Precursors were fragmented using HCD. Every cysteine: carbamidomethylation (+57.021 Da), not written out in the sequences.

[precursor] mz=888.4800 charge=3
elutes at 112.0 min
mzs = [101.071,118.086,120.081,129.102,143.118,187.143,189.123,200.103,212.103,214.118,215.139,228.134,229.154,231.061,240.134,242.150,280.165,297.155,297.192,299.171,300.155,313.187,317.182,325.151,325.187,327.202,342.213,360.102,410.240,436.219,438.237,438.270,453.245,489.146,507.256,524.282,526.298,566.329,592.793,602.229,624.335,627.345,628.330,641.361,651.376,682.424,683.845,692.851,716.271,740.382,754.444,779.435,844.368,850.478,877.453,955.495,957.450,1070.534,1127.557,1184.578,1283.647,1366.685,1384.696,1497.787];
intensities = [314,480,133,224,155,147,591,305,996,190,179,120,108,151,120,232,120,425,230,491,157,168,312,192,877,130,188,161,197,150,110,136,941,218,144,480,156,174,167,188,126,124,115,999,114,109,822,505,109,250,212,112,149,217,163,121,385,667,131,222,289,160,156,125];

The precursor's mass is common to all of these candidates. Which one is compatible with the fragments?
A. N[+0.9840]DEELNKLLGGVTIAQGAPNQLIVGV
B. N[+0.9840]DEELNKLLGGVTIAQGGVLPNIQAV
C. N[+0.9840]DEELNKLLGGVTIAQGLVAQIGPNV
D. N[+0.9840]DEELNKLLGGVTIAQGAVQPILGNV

Chosen: B (N[+0.9840]DEELNKLLGGVTIAQGGVLPNIQAV). Count the b and y ions that match: 17 for A, 22 for B, 18 for C and 17 for D.

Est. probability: 0.99
What each peak is: 641.361 (y6), 212.103 (internal-PN), 453.245 (internal-PNIQ), 325.187 (internal-LPN), 683.845 (b13-H2O²⁺), 1070.534 (b9), 189.123 (y2), 692.851 (b13²⁺), 299.171 (y3-H2O), 118.086 (y1), 524.282 (internal-PNIQA), 957.450 (b8), 101.071 (imm Q), 317.182 (y3), 200.103 (internal-AQ), 1283.647 (b12), 740.382 (b14-H2O²⁺), 242.150 (internal-IQ), 1184.578 (b11), 489.146 (b4), 754.444 (y7), 214.118 (internal-GGV), 602.229 (b5), 215.139 (internal-TI), 313.187 (internal-IAQ), 592.793 (b11²⁺), 877.453 (b17²⁺), 360.102 (b3), 1366.685 (b13-H2O), 300.155 (y3-NH3), 1384.696 (b13), 231.061 (b2), 844.368 (b7), 187.143 (internal-TI-CO), 438.270 (internal-LPNI), 1127.557 (b10), 327.202 (internal-LGGV), 624.335 (y6-NH3), 1497.787 (b14), 955.495 (b19²⁺), 228.134 (internal-LN), 716.271 (b6)